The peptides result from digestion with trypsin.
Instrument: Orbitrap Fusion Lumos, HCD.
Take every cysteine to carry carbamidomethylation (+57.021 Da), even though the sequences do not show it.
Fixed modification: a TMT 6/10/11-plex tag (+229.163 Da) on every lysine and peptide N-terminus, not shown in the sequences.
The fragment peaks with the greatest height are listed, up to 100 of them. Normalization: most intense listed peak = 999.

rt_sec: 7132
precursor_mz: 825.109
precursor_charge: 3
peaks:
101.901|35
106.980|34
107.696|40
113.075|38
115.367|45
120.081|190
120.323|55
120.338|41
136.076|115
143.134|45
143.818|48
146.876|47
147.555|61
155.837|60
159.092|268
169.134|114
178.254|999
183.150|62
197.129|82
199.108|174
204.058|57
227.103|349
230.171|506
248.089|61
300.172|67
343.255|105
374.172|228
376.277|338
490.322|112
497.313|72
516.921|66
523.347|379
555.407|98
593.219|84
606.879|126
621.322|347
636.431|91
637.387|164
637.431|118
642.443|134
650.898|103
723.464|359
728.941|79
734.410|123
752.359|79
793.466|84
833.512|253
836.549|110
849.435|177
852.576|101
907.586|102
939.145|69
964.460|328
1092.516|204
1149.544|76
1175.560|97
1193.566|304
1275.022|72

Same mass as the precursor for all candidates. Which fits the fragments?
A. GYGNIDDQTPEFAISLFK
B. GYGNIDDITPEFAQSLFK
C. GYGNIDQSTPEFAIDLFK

Chosen: A (GYGNIDDQTPEFAISLFK).

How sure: very high
Explained peaks:
120.081 immonium F
136.076 immonium Y
230.171 cleaved tag
374.172 int. PEF
376.277 y1
523.347 y2
621.322 b4
636.431 y3
723.464 y4
734.410 b5
836.549 y5
849.435 b6
907.586 y6
964.460 b7
1092.516 b8
1175.560 b9-H2O
1193.566 b9